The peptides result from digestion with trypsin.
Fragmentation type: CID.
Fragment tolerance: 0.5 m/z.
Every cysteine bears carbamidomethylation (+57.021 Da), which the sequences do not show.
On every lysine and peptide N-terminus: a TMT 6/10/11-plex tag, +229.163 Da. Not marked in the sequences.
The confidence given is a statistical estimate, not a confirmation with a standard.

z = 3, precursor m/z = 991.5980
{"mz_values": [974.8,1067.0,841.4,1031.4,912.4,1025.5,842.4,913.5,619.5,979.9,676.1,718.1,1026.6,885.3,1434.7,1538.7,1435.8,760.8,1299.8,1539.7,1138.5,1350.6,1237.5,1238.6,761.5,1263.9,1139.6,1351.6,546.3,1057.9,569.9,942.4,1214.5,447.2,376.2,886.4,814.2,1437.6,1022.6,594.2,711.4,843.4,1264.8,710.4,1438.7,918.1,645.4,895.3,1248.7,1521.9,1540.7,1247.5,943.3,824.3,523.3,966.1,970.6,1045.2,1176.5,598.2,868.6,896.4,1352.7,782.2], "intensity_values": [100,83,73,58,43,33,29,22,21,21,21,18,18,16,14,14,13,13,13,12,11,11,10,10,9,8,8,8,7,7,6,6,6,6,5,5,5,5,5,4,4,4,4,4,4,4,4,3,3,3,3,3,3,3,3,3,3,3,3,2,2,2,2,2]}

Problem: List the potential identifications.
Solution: EIDNLAGPVVLSTPAQLIAPVVVAK
Reliability: 99%

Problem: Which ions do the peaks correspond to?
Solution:
ion	m/z
y(1)+	376.2
y(2)+	447.2
y(3)+	546.3
y(4)+	645.4
y(6)+	841.4
y(7)+	912.4
y(8)+	1025.5
y(12)+	1434.7
y(12)++	718.1
y(15)++	868.6
b(5)+	814.2
b(6)+	885.3
b(7)+	942.4
b(10)+	1237.5
b(11)+	1350.6
b(12)+	1437.6
b(13)+	1538.7
b(17)++	974.8
b(18)++	1031.4
b(19)++	1067.0
y(6)-NH3+	824.3
y(10)-H2O+	1248.7
b(12)-H2O++	710.4
b(13)-H2O++	760.8
y(9)+ or b(9)+	1138.5
y(6)+ iso1	842.4
b(6)+ iso1	886.4
y(7)+ iso1	913.5
b(7)+ iso1	943.3
y(8)+ iso1	1026.6
b(10)+ iso1	1238.6
b(11)+ iso1	1351.6
y(12)+ iso1	1435.8
b(12)+ iso1	1438.7
b(13)+ iso1	1539.7

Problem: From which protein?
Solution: Neurobeachin (Nbea, Q9EPN1), residues 2134 to 2158.

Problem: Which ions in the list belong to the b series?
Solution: b5, b6, b7, b10, b11, b12, b13, b17, b18 and b19.

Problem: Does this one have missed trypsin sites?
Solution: No missed sites.